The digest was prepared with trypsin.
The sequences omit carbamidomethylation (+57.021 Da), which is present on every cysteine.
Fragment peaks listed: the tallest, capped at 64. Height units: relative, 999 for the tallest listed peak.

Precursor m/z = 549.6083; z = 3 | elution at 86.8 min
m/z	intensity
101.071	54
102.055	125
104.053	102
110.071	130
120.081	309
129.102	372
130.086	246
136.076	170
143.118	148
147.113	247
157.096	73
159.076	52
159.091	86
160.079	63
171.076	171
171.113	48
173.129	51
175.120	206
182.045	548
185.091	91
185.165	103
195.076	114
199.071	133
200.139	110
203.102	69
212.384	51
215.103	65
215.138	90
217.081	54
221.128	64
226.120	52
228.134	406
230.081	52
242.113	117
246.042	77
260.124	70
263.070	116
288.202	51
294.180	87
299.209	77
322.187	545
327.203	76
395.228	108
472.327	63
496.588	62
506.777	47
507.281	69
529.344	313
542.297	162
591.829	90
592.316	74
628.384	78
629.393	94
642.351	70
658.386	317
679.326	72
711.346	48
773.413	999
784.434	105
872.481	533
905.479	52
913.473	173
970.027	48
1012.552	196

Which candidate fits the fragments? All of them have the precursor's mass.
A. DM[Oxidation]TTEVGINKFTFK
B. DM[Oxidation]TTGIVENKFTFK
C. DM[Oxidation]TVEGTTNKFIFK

Answer: B (DM[Oxidation]TTGIVENKFTFK). Ion types: b and y; matched: 8 for A, 11 for B and 4 for C.

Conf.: 99%
Peak annotations: Imm-E 102.055; Imm-M 104.053; Imm-F 120.081; y1-H2O 129.102; y1-NH3 130.086; y1 147.113; b2-CH4SO 199.071; TTG-H2O internal 242.113; TTG internal 260.124; b2 263.070; y2 294.180; y3 395.228; y8²⁺ 506.777; y4 542.297; y10²⁺ 591.829; y11²⁺ 642.351; y6 784.434; y7 913.473; y8 1012.552